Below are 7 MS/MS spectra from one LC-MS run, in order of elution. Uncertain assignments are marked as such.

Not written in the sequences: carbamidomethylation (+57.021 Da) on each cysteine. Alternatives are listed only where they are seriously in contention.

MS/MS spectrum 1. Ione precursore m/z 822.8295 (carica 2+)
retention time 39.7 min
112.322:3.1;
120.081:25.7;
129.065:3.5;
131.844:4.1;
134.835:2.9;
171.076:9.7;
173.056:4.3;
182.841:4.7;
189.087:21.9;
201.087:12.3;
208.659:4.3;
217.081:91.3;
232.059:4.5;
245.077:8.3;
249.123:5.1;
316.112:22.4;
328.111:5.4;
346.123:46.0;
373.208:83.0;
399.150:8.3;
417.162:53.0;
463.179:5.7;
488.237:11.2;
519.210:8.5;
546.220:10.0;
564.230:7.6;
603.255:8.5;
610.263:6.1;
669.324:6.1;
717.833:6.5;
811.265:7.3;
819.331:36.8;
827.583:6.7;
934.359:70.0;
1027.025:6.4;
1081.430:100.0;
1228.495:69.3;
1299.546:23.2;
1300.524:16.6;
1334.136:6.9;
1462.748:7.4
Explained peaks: 373.208 y(3) +PEK | 488.237 y(4) +D | 603.255 y(5) +N(+0.98) | 819.331 y(7) +SE | 934.359 y(8) +D | 1081.430 y(9) +F | 1228.495 y(10) +F | 1299.546 y(11) +A | 217.081 b(2) +TD | 346.123 b(3) +E | 417.162 b(4) +A | 564.230 b(5) +F | 328.111 b(3)-H2O | 399.150 b(4)-H2O | 546.220 b(5)-H2O | 189.087 a(2) | 201.087 EA internal | 245.077 DE internal | 316.112 DEA internal | 463.179 DEAF internal | 120.081 Imm-F
Hits:
1. TDEAFFDSEN(+0.98)DPEK [0.99]
Modified residues: deamidation on N10 | Calculated monoisotopic mass: 1643.6475 Da | Matched intensity: 85% | Order not fixed by the main ion series: T1-D2, S8-E9, P12-K14

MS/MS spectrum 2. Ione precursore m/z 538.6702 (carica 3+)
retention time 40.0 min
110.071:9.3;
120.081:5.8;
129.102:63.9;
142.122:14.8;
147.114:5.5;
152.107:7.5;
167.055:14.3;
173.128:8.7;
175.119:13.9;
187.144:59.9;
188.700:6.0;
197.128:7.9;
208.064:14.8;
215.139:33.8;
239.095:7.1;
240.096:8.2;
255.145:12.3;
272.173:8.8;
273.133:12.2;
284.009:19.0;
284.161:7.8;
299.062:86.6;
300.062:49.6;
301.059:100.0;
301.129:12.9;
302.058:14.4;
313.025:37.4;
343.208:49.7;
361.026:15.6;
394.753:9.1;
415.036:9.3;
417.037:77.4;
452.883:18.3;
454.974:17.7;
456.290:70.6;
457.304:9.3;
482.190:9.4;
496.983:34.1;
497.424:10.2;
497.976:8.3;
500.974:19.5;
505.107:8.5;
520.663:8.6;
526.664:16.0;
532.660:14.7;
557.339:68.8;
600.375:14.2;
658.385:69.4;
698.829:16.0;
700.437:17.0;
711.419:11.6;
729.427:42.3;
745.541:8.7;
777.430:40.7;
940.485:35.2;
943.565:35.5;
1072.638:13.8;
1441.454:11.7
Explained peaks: 175.119 y(1) +R | 272.173 y(2) +P | 343.208 y(3) +A | 456.290 y(4) +L | 557.339 y(5) +T | 658.385 y(6) +T | 729.427 y(7) +A | 943.565 y(9) +TL | 600.375 y(11) 2+ +KK | 700.437 y(13) 2+ +SL | 500.974 y(14) 3+ +T | 215.139 b(2) +LT | 255.145 y(2)-NH3 | 711.419 y(7)-H2O | 197.128 b(2)-H2O | 284.161 b(3)-H2O | 187.144 a(2) | 532.660 p-H2O 3+
Hits:
1. LTSLKKTLATTLAPR [0.99]
Modified residues: none | Calculated monoisotopic mass: 1612.9876 Da | Matched intensity: 39% | Order not fixed by the main ion series: S3-L4, T7-L8

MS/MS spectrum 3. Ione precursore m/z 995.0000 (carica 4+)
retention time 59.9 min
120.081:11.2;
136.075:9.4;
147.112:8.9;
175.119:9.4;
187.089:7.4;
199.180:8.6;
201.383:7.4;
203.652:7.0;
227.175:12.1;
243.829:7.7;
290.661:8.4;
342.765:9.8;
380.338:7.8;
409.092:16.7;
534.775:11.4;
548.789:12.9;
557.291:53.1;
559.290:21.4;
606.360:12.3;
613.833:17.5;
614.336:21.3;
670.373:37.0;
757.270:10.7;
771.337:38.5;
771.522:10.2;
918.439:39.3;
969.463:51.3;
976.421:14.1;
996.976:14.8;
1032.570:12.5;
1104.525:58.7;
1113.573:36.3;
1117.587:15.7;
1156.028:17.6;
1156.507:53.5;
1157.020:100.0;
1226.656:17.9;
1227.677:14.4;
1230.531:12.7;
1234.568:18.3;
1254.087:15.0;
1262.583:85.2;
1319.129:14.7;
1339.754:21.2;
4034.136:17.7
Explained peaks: 147.112 y(1) +K | 606.360 y(5) | 918.439 y(15) 2+ | 1262.583 y(22) 2+ | 1319.129 y(23) 2+ +I | 1113.573 b(10) | 557.291 b(10) 2+ | 1226.656 b(11) +L | 613.833 b(11) 2+ | 1339.754 b(12) +L | 670.373 b(12) 2+ | 548.789 b(10)-NH3 2+ | 120.081 Imm-F | 136.075 Imm-Y | 614.336 b(11) 2+ iso1
Hits:
1. RGWGQLTSNLLLIGMEGNVTPAHYDEQQNFFAQIK picked at isotope +1 [0.60]
2. anything else [0.40]

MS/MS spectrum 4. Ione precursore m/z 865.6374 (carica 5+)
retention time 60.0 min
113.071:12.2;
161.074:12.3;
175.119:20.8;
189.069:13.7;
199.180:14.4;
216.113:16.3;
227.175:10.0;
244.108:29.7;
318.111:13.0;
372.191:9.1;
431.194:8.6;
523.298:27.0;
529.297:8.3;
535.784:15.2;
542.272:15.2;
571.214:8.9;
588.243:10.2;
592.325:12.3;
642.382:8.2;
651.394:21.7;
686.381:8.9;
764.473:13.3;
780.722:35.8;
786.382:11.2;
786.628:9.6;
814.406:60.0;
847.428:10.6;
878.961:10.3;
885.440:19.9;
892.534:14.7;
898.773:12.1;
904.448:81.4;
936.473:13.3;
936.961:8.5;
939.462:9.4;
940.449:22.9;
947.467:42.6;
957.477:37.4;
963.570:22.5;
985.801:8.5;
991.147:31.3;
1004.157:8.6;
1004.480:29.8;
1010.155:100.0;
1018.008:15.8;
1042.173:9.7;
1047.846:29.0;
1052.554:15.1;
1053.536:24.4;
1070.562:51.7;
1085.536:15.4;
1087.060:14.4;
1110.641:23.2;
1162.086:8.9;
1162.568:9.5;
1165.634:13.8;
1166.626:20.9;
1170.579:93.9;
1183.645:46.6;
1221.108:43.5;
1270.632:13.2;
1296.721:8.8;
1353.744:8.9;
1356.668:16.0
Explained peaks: 175.119 y(1) +R | 523.298 y(4) +GYK | 651.394 y(5) +K | 764.473 y(6) +I | 892.534 y(7) +Q | 963.570 y(8) +A | 1110.641 y(9) +F | 686.381 y(11) 2+ +NF | 878.961 y(14) 2+ +EQQ | 936.473 y(15) 2+ +D | 1018.008 y(16) 2+ +Y | 1170.579 y(19) 2+ +PAH | 780.722 y(19) 3+ | 1221.108 y(20) 2+ +T | 814.406 y(20) 3+ | 1270.632 y(21) 2+ +V | 847.428 y(21) 3+ | 885.440 y(22) 3+ +N | 904.448 y(23) 3+ +G | 947.467 y(24) 3+ +E | 991.147 y(25) 3+ +M | 1010.155 y(26) 3+ +G | 1047.846 y(27) 3+ +I | 1085.536 y(28) 3+ +L | 244.108 b(2) +GW | 542.272 b(5) +GQL | 957.477 b(9) | 1070.562 b(10) +L | 1183.645 b(11) +L | 1296.721 b(12) +I | 1353.744 b(13) +G | 939.462 b(9)-H2O | 940.449 b(9)-NH3 | 1052.554 b(10)-H2O | 1053.536 b(10)-NH3 | 1165.634 b(11)-H2O | 1166.626 b(11)-NH3 | 216.113 a(2) | 161.074 GM-CO internal | 189.069 GM internal | 199.180 LL-CO internal | 227.175 LL internal | 318.111 GME internal | 431.194 IGME internal
Hits:
1. GWGQLTSNLLLIGMEGNVTPAHYDEQQNFFAQIKGYKR [0.99]
Modified residues: none | Calculated monoisotopic mass: 4323.1535 Da | Matched intensity: 83% | Order not fixed by the main ion series: G1-W2, G3-L5, T6-L9, P20-H22, E25-Q27, N28-F29, G35-K37

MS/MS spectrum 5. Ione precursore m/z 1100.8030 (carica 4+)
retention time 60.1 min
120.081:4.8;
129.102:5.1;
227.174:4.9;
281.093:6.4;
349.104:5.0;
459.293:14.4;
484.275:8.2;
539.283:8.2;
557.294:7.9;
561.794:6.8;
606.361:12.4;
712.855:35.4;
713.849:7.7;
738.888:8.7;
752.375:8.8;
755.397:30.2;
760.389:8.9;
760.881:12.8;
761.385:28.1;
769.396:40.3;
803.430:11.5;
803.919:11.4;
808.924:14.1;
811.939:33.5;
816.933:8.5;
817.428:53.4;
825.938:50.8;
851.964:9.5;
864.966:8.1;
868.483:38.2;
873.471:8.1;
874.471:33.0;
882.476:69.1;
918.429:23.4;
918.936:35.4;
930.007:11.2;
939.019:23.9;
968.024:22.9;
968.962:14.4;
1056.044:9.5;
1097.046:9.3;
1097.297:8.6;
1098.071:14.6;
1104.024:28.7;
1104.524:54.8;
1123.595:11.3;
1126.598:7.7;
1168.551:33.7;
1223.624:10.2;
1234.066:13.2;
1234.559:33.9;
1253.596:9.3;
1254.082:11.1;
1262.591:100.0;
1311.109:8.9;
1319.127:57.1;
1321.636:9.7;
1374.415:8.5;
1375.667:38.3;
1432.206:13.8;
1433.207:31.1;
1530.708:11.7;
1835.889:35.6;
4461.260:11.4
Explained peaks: 459.293 y(4) | 606.361 y(5) +F | 1123.595 y(9) | 1530.708 y(12) +YDE | 1835.889 y(15) +PAH | 918.429 y(15) 2+ | 968.962 y(16) 2+ +T | 1104.024 y(19) 2+ +GNV | 1168.551 y(20) 2+ +E | 1234.066 y(21) 2+ +M | 1262.591 y(22) 2+ +G | 1319.127 y(23) 2+ +I | 1375.667 y(24) 2+ +L | 1432.206 y(25) 2+ +L | 561.794 b(10) 2+ | 1223.624 b(11) +T | 712.855 b(13) 2+ +SN | 769.396 b(14) 2+ +L | 825.938 b(15) 2+ +L | 882.476 b(16) 2+ +L | 939.019 b(17) 2+ +I | 129.102 y(1)-H2O | 1254.082 y(22)-NH3 2+ | 760.389 b(14)-H2O 2+ | 760.881 b(14)-NH3 2+ | 816.933 b(15)-H2O 2+ | 817.428 b(15)-NH3 2+ | 873.471 b(16)-H2O 2+ | 930.007 b(17)-H2O 2+ | 227.174 LL internal | 120.081 Imm-F | 918.936 y(15) 2+ iso1 | 1104.524 y(19) 2+ iso1 | 1234.559 y(21) 2+ iso1
Hits:
1. (-17.03)-QQGKRGWGQLTSNLLLIGMEGNVTPAHYDEQQNFFAQIK [0.90]
Modified residues: cyclisation to pyroglutamate on the N-terminus | Calculated monoisotopic mass: 4399.1808 Da | Matched intensity: 68% | Order not fixed by the main ion series: Q1-L10, S12-N13, G21-V23, P25-H27, Y28-E30, Q31-F34, A36-K39

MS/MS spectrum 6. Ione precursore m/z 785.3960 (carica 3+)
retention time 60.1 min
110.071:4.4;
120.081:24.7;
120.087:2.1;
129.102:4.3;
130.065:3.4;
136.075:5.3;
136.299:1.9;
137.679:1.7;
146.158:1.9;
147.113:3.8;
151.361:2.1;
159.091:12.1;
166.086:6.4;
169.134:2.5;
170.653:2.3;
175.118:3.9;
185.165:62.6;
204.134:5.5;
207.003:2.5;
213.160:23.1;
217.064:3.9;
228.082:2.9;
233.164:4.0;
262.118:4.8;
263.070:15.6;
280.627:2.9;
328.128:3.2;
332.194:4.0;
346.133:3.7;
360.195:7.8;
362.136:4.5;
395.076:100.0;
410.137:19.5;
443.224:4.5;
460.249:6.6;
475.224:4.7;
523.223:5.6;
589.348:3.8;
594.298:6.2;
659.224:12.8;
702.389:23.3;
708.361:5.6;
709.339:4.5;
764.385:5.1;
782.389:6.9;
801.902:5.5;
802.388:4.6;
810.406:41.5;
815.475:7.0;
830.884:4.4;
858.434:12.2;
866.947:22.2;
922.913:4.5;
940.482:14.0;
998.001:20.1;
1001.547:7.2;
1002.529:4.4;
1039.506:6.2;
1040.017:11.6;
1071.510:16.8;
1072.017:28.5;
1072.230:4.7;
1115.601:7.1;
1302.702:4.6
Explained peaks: 147.113 y(1) +K | 204.134 y(2) +G | 332.194 y(3) +Q | 460.249 y(4) +Q | 702.389 y(6) +NK | 815.475 y(7) +I | 1001.547 y(8) +W | 1115.601 y(9) +N | 708.361 y(11) 2+ +NW | 810.406 y(13) 2+ +GF | 866.947 y(14) 2+ +L | 940.482 y(15) 2+ +F | 998.001 y(16) 2+ +D | 1071.510 y(17) 2+ +M(+15.99) | 213.160 b(2) +IV | 360.195 b(3) +M(+15.99) | 475.224 b(4) +D | 129.102 y(1)-H2O | 443.224 y(4)-NH3 | 858.434 y(14)-NH3 2+ | 185.165 a(2) | 262.118 FN internal | 263.070 M(+15.99)D internal | 362.136 VM(+15.99)D internal | 410.137 M(+15.99)DF internal | 523.223 M(+15.99)DFL internal | 120.081 Imm-F | 159.091 Imm-W | 1072.017 y(17) 2+ iso1
Hits:
1. IVM(+15.99)DFLGFNWNWINKQQGK [0.99]
Modified residues: oxidation on M3 | Calculated monoisotopic mass: 2353.1678 Da | Matched intensity: 63% | Order not fixed by the main ion series: I1-V2, G7-F8, N9-W10, N14-K15

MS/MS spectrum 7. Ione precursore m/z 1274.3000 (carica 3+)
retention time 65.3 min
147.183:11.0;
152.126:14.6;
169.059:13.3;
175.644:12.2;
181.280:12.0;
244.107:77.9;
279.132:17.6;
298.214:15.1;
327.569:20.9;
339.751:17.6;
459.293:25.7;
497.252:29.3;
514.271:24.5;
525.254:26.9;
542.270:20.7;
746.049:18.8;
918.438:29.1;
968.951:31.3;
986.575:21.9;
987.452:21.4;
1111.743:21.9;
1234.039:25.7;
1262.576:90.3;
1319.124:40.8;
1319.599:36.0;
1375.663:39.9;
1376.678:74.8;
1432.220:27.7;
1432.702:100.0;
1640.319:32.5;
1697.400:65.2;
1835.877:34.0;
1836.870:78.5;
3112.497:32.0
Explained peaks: 459.293 y(4) | 1835.877 y(15) | 918.438 y(15) 2+ | 968.951 y(16) 2+ +T | 1262.576 y(22) 2+ | 1319.124 y(23) 2+ +I | 1375.663 y(24) 2+ +L | 1432.220 y(25) 2+ +L | 244.107 b(2) +GW | 542.270 b(5) +GQL | 525.254 b(5)-NH3 | 1836.870 y(15) iso1
Hits:
1. GWGQLTSNLLLIGMEGNVTPAHYDEQQNFFAQIK picked at isotope +1 [0.85]
2. anything else [0.15]
Modified residues: none | Calculated monoisotopic mass: 3818.8726 Da | Matched intensity: 45% | Order not fixed by the main ion series: G1-W2, G3-L5, T6-L9, G13-V18, P20-F30, A31-K34

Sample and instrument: Species sampled: Homo sapiens. The digesting enzyme was trypsin. Method used for fragmentation: HCD.